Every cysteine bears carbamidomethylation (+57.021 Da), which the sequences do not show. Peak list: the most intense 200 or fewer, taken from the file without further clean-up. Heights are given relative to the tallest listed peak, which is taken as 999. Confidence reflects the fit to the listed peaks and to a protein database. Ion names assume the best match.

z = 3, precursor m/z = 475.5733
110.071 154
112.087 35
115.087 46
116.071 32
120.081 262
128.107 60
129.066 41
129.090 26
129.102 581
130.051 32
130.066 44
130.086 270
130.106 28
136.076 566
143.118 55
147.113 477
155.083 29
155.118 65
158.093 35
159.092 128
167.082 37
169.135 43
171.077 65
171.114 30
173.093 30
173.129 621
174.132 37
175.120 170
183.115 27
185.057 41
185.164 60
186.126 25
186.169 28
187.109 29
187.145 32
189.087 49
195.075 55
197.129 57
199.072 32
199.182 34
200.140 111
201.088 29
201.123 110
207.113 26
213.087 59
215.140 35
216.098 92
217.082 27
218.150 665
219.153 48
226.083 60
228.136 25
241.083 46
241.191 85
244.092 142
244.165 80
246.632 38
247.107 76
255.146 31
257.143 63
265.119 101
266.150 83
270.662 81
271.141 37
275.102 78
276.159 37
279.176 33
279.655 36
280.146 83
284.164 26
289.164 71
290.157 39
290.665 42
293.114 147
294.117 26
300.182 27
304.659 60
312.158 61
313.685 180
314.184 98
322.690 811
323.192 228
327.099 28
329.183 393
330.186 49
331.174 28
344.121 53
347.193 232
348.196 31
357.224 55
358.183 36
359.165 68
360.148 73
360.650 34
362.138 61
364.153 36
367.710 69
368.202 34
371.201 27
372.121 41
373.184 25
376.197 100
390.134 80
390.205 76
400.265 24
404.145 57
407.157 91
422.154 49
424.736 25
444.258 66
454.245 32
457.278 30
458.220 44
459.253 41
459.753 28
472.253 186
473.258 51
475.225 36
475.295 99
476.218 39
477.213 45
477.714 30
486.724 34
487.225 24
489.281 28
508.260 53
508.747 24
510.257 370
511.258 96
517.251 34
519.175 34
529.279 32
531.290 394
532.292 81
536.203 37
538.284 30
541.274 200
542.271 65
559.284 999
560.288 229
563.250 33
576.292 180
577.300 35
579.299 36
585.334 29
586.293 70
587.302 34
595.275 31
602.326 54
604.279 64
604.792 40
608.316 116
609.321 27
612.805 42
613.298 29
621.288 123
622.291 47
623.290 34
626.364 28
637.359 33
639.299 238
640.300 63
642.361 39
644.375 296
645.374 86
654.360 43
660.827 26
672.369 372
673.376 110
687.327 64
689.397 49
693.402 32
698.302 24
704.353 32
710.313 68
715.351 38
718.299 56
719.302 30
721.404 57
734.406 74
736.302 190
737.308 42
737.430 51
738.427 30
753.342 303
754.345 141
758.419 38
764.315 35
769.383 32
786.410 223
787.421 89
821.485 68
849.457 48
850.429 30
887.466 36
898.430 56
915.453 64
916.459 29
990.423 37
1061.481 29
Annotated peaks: 147.11 is y1, 218.15 is y2, 347.19 is y3, 510.26 is y4, 639.30 is y5, 753.34 is y6, 201.12 is b2, 357.22 is b3, 472.25 is b4, 559.28 is b5, 280.15 is b5(2+), 672.37 is b6, 786.41 is b7, 915.45 is b8, 604.28 is b10(2+), 129.10 is y1-18, 130.09 is y1-17, 200.14 is y2-18, 329.18 is y3-18, 621.29 is y5-18, 660.83 is y11-17(2+), 183.12 is b2-18, 454.25 is b4-18, 541.27 is b5-18, 271.14 is b5-18(2+), 654.36 is b6-18, 769.38 is b7-17, 898.43 is b8-17, 1061.48 is b9-17, 595.28 is b10-18(2+), 173.13 is a2, 444.26 is a4, 531.29 is a5, 644.38 is a6, 758.42 is a7, 173.09 is int EA-28, 201.09 is int EA, 216.10 is int NE-28, 226.08 is int NE-18, 228.14 is int LN, 244.09 is int NE, 265.12 is int EY-28, 275.10 is int EY-18, 293.11 is int EY, 359.17 is int RDS, 364.15 is int YEA, 404.15 is int EYE-18, 407.16 is int NEY, 422.15 is int EYE, 536.20 is int NEYE, 112.09 is imm. R-17, 136.08 is imm. Y, 174.13 is a2 M+1, 219.15 is y2 M+1, 294.12 is int EY M+1, 330.19 is y3-18 M+1, 348.20 is y3 M+1, 473.26 is b4 M+1, 511.26 is y4 M+1, 532.29 is a5 M+1, 560.29 is b5 M+1, 622.29 is y5-18 M+1, 623.29 is y5-18 M+2, 640.30 is y5 M+1, 645.37 is a6 M+1, 673.38 is b6 M+1, 754.35 is y6 M+1, 916.46 is b8 M+1
Best match: SIRDSLNEYEAK (very strong, 99%)
Modifications: none
Formula: C60H97N17O23
Calculated monoisotopic mass: 1423.6943 Da
Precursor mass error: +2.6 ppm
Intensity explained: 58%
From protein: Laminin subunit alpha-3 (LAMA3, Q16787)
Residues: 2023-2034
Residues the ladder does not order: S1-I2

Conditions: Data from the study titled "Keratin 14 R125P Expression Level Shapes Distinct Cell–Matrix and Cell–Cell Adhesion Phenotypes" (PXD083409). Sample species: Homo sapiens. The study asks how the expression level of the dominant keratin 14 R125P mutation, which causes epidermolysis bullosa simplex, reshapes the adhesome and matrisome. Integrin adhesion complexes were isolated from isogenic human keratinocyte lines expressing defined ratios of wild-type and mutant K14 and quantified by label-free spectral-count proteomics. Recorded for this sample: material: integrin adhesion complexes from keratinocytes; time: 72 h culture; extract: DTBP-crosslinked integrin adhesion complex isolation, in-gel trypsin digestion. Proteolysis: trypsin. Tandem mass spectra were obtained on Q Exactive HF.